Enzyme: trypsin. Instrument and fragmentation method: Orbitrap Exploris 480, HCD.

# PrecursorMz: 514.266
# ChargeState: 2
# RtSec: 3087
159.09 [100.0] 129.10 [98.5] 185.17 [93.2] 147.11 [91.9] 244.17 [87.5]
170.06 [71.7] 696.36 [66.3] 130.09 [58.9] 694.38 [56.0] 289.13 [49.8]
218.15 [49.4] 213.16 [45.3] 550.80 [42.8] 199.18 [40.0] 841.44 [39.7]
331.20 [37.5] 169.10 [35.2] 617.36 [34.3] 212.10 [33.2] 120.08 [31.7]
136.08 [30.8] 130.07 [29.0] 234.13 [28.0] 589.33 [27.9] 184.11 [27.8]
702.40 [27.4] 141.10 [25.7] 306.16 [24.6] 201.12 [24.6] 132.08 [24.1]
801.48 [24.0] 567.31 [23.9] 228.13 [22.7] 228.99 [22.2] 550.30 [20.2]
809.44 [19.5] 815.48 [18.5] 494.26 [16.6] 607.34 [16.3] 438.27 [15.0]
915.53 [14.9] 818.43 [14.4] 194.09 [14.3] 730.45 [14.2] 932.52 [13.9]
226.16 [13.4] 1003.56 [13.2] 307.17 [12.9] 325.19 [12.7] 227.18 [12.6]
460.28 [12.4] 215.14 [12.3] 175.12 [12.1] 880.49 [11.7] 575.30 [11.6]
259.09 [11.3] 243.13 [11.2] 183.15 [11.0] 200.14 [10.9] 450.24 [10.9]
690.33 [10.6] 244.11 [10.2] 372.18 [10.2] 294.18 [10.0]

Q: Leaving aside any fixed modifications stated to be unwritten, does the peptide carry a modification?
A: No, there is none to report.

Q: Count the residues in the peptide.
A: Residues: 8.

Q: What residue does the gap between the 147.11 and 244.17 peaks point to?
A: Taking the difference yields 97.06, in agreement with proline (P), residue mass 97.05.

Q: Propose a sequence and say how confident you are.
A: WFSIYSPK - 99%

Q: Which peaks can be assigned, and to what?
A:
- immonium F, 120.08
- y1-H2O, 129.10
- y1-NH3, 130.09
- immonium Y, 136.08
- y1, 147.11
- immonium W, 159.09
- y2-H2O, 226.16
- y2, 244.17
- a2, 306.16
- y3, 331.20
- y4, 494.26
- y5, 607.34
- y6, 694.38
- y7, 841.44
Probably mixed in: LNALSLELR [z=2] - y1 175.12, b2 228.13, y5 617.36, y6 730.45, y7 801.48, y8 915.53